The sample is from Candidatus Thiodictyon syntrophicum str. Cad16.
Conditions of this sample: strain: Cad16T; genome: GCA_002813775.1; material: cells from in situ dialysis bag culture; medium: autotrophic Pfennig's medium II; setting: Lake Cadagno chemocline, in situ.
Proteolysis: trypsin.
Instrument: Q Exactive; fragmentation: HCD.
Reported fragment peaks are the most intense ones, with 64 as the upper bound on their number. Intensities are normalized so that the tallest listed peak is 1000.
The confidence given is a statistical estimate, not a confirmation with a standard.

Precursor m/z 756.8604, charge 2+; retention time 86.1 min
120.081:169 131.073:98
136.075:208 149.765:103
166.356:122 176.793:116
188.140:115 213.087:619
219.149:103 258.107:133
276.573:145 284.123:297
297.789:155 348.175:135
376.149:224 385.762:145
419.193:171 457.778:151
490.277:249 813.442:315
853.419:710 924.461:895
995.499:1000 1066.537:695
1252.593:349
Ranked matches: {"YPDAAAAFTDLMAR": "99%"}
Modified residues: none | Elemental formula: C67H101N17O21S | Monoisotopic mass: 1511.7079 Da | Matched intensity: 75% | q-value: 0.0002 | Taxon: Candidatus Thiodictyon | Precursor neutral mass: 1511.706 Da | Order not fixed by the main ion series: Y1-P2, F8-D10, L11-R14
Fragment assignments: y4 490.277 | y7 +FTD 853.419 | y8 +A 924.461 | y9 +A 995.499 | y10 +A 1066.537 | y12 +DA 1252.593 | b3 +YPD 376.149 | int PD 213.087 | int DAA 258.107 | int PDA 284.123 | imm. F 120.081 | imm. Y 136.075